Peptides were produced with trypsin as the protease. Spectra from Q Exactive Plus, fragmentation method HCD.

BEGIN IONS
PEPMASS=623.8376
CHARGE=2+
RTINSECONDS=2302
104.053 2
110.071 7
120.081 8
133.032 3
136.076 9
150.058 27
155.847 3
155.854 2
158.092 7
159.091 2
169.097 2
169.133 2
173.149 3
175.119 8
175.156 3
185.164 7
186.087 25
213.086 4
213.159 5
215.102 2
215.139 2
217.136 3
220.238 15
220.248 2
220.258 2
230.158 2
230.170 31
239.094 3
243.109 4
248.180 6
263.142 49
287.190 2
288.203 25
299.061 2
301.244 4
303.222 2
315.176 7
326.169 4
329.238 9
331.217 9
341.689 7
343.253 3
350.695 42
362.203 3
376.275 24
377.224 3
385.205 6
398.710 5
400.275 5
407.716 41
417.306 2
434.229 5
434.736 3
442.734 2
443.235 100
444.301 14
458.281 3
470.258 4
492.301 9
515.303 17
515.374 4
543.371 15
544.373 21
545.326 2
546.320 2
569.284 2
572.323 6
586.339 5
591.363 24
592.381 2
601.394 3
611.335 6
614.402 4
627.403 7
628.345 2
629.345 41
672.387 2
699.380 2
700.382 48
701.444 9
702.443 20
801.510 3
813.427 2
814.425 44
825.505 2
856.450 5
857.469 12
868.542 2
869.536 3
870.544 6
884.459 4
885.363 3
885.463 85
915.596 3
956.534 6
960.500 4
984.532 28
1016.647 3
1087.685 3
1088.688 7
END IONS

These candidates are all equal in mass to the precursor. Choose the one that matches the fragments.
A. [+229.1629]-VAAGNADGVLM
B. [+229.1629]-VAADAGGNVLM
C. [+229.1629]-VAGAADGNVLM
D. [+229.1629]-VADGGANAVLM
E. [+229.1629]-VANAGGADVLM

Option D: [+229.1629]-VADGGANAVLM.

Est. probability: 99%
Peak annotations: 104.053 Imm-M; 150.058 y1; 186.087 int. GGA; 230.170 intact tag; 243.109 int. GAN; 263.142 y2; 301.244 a1; 329.238 b1; 400.275 b2; 515.303 b3; 572.323 b4; 611.335 b5-H2O; 629.345 b5; 672.387 a6; 700.382 b6; 814.425 b7; 857.469 a8; 885.463 b8; 956.534 a9; 984.532 b9